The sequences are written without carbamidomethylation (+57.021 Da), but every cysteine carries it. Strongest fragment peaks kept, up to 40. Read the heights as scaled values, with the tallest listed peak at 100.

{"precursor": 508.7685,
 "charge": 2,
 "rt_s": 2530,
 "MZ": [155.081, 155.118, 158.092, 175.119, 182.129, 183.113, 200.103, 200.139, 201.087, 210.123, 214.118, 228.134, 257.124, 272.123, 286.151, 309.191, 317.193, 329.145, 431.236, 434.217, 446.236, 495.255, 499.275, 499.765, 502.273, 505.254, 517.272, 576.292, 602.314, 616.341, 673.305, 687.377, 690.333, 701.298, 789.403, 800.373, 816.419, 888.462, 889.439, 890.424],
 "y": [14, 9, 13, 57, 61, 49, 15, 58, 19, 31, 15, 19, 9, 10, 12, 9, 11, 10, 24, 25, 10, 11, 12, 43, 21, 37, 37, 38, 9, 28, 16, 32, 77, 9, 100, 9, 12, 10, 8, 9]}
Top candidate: QVVNAAMQR
ID confidence: very high
Could also be: -
Calculated monoisotopic mass: 1015.5233 Da
Mass error: -0.8 ppm
Bond coverage: 7 of 8
Species: Ruegeria pomeroyi
Neutral mass: 1015.522 Da
Peak identities: 175.119 y1; 434.217 y3; 505.254 y4; 576.292 y5; 690.333 y6; 789.403 y7; 888.462 y8; 228.134 b2; 158.092 y1-17; 286.151 y2-17; 673.305 y6-17; 210.123 b2-18; 309.191 b3-18; 495.255 b5-17; 200.139 a2; 499.765 parent-18^2; 214.118 VN internal; 257.124 NAA internal
Probably co-isolated: AGAEAVAEAAR, charge 2, m/z 508.26; its peaks: 200.103 b3; 317.193 y3; 329.145 b4; 446.236 y4; 517.272 y5; 616.341 y6; 687.377 y7; 816.419 y8

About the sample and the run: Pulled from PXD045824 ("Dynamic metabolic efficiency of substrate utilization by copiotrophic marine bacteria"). The study covers Alteromonas macleodii and Ruegeria pomeroyi DSS-3. The sample: strain: DSS-3; material: cells; medium: acetate. Digestion enzyme: trypsin. Instrument used: Orbitrap Fusion.